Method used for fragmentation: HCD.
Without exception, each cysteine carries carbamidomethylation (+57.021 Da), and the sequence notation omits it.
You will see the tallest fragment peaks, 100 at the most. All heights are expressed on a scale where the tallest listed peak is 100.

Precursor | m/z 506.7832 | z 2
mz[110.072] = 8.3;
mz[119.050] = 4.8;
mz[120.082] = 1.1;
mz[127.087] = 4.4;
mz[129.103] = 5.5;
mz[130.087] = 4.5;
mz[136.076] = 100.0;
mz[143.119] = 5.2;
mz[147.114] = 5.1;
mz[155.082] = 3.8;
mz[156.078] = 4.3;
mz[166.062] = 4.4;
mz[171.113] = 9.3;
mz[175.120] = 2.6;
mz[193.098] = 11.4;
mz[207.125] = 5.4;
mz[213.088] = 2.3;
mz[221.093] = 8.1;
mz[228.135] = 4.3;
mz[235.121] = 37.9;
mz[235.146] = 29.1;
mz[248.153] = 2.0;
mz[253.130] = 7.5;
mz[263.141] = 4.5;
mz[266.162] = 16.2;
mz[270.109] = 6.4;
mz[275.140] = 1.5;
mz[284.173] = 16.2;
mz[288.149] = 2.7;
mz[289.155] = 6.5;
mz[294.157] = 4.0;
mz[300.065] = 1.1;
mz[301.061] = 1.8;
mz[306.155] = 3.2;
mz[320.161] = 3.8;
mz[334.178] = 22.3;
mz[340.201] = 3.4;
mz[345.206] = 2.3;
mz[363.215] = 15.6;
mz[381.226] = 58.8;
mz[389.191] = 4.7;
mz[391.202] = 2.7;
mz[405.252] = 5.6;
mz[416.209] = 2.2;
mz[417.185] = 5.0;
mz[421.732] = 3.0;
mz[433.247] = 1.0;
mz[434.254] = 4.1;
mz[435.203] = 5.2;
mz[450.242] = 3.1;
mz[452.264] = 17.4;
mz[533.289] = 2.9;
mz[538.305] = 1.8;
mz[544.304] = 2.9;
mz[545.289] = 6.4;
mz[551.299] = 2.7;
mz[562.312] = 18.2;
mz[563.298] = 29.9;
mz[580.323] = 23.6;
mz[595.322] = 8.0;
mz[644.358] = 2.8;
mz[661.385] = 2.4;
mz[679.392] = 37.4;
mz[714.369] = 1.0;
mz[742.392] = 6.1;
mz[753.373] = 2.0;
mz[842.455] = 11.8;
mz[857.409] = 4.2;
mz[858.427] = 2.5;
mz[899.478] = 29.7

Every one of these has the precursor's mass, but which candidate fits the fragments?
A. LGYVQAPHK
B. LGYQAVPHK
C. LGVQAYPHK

A
The counts of b and y ions that match are 14 for A, 11 for B and 8 for C.

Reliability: almost certain, 99%
Explained peaks: 110.072 [immonium H], 129.103 [y1-H2O], 130.087 [y1-NH3], 136.076 [immonium Y], 143.119 [a2], 147.114 [y1], 171.113 [b2], 193.098 [int(GY-CO)], 207.125 [int(PH-CO)], 221.093 [int(GY)], 228.135 [int(VQ)], 235.121 [int(PH)], 235.146 [int(YV-CO)], 263.141 [int(YV)], 266.162 [y2-H2O], 284.173 [y2], 306.155 [int(APH)], 320.161 [int(GYV)], 334.178 [b3], 340.201 [y6++], 363.215 [y3-H2O], 381.226 [y3], 391.202 [int(YVQ)], 405.252 [a4], 421.732 [y7++], 433.247 [b4], 434.254 [y4-H2O], 450.242 [y8++], 452.264 [y4], 563.298 [y5-NH3], 580.323 [y5], 679.392 [y6], 842.455 [y7], 899.478 [y8]
Probable second peptide in the scan: GPDFGYVTR, 2+, precursor 506.25. Ions: 155.082 [b2], 175.120 [y1], 270.109 [b3], 538.305 [y4], 595.322 [y5], 742.392 [y6]